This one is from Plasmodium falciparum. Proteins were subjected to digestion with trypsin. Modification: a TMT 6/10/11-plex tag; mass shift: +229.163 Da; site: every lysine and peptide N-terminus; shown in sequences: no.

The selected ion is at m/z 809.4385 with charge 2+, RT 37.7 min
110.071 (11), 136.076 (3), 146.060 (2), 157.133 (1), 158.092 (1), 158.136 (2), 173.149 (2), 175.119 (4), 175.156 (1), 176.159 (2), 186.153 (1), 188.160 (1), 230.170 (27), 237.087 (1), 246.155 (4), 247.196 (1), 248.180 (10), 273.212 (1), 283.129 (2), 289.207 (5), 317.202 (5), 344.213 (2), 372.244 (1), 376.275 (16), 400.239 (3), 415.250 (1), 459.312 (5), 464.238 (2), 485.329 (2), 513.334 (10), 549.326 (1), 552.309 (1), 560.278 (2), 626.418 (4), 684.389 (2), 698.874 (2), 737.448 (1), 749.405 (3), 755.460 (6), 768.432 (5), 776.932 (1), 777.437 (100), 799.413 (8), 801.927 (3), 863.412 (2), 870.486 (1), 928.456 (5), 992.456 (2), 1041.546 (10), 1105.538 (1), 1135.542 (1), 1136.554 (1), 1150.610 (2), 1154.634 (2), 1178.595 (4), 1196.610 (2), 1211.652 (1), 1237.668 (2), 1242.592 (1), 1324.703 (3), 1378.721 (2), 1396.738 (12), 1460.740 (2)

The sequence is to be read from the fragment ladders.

The neutral mass calculated from the precursor m/z 809.4385 and charge 2+ is 1616.862 Da.

y-ion series, C-terminus onward, starting at 19.018 (water plus a proton):
y1 376.275: +357.257 = K(+229.16)
y2 513.334: +137.059 = H
y3 626.418: +113.084 = L/I
y4 755.460: +129.042 = E
y5 870.486: +115.026 = D
y7 1041.546: +171.060 = possibly G + N
y8 1154.634: +113.088 = L/I
Mass difference, last y ion to MH+: 463.24 = possibly M(+15.99) + S, after taking off the terminal +229.16

b-ion ladder, read starting at the N-terminus, from a single proton (1.007):
b1 317.202: +316.195 = S with the terminal +229.16
b2 464.238: +147.036 = M(+15.99)
b? 863.412: +399.174 = residues not identified by this step
b? 992.456: +129.044 = E
b? 1105.538: +113.082 = L/I
b? 1242.592: +137.054 = H
Step from the last b ion to MH+ less water: 357.27 = K(+229.16)

The steps fix SM[Oxidation]L[171.060 Da]DELHK, where a mass stands for residues that they leave open. L = Leu or Ile.

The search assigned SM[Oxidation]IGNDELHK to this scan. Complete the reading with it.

Gap 171.060 -> GN (171.064)
The peptide's calculated mass is 1616.860 Da.

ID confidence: confident
Annotated peaks: imm. H 110.071, intact tag 230.170, a1 289.207, b1 317.202, y1 376.275, b2-CH4SO 400.239, b2 464.238, y2 513.334, a3 549.326, y3 626.418, b5-CH4SO 684.389, y4-H2O 737.448, y4 755.460, precursor-CH4SO^2+ 777.437, b6-CH4SO 799.413, b6 863.412, y5 870.486, b7-CH4SO 928.456, b7 992.456, y7 1041.546, b8 1105.538, y8 1154.634, b9-CH4SO 1178.595, y9-CH4SO 1237.668, b9 1242.592